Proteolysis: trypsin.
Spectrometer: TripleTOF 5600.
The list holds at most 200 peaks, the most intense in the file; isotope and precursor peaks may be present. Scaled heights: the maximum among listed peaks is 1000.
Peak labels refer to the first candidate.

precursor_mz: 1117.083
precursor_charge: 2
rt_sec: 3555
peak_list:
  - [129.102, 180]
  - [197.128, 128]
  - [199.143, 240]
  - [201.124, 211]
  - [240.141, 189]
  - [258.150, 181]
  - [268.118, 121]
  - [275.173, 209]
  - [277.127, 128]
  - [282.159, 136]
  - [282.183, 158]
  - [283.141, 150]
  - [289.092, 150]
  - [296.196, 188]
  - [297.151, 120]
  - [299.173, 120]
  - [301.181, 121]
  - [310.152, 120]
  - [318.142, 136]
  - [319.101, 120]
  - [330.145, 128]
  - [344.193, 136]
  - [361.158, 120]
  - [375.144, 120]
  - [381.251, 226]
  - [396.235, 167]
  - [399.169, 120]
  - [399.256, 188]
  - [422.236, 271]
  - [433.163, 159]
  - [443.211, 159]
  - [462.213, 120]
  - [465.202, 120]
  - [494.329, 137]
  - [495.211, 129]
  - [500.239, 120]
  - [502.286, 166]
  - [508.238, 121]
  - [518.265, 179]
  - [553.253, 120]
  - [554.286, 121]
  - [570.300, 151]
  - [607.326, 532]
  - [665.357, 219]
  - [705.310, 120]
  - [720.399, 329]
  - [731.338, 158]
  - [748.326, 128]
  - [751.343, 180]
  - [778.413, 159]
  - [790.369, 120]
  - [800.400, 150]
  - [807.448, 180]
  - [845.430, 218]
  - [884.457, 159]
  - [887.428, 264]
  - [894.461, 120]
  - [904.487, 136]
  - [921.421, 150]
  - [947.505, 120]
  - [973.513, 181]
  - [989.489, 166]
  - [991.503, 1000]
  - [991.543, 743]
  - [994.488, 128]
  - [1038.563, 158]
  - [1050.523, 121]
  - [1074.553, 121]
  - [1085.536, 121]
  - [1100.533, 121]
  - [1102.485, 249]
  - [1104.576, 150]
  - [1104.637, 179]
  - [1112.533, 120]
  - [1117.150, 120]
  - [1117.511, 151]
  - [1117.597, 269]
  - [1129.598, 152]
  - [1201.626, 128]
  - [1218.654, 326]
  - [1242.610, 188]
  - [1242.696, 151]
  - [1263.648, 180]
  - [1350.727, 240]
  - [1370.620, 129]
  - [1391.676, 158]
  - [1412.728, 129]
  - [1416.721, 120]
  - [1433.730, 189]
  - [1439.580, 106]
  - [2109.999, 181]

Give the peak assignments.
y2: 275.173
y3: 422.236
y5: 607.326
y6: 720.399
y7: 807.448
y8: 894.461
y9: 991.503
y11: 1218.654
y13: 1433.730
b2: 199.143
b4: 399.256
y1-18: 129.102
y2-17: 258.150
y9-18: 973.513
y11-17: 1201.626
y13-17: 1416.721
b4-18: 381.251
b5-18: 494.329
b10-17: 1112.533

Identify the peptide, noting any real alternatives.
VVISLC(cam)QSQNLPSSLGQFQK (confidence 0.99)

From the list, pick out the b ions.
b2 and b4.